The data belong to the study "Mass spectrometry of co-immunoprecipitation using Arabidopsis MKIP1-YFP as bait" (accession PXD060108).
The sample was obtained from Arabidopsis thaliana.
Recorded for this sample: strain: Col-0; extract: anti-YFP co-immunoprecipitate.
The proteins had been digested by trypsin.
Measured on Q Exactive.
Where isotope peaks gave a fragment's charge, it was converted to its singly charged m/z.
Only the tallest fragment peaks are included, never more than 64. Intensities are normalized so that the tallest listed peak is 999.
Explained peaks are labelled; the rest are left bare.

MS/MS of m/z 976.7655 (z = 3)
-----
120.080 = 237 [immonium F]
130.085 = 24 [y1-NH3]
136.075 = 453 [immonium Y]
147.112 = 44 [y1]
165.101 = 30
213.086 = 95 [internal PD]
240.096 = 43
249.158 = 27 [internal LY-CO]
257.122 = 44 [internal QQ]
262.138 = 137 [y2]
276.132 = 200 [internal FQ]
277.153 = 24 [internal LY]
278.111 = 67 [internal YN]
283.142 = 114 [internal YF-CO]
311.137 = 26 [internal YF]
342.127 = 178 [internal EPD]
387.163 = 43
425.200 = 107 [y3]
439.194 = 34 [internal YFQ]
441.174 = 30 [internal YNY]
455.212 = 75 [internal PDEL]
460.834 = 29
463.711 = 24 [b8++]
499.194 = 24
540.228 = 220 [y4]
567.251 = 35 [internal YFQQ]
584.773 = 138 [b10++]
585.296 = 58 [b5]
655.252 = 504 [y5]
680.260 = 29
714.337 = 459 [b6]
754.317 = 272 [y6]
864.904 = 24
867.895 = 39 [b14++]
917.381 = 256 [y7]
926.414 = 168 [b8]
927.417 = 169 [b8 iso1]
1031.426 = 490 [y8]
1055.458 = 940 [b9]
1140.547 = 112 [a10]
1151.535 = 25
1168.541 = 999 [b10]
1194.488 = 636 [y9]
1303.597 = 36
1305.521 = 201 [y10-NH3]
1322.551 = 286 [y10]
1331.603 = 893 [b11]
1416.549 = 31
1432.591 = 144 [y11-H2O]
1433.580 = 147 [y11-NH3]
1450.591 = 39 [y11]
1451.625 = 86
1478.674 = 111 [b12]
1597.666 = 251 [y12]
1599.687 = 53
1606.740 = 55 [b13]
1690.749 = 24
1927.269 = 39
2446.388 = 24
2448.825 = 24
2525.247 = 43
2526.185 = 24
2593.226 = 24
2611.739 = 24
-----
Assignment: LREGEEPDELYFQQYNYVDDYDK (confidence 0.99)
Error: -0.9 ppm
Intensity explained: 93%
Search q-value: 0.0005
Neutral mass: 2927.275 Da
Residues whose order the peaks leave open: L1-E5, P7-D8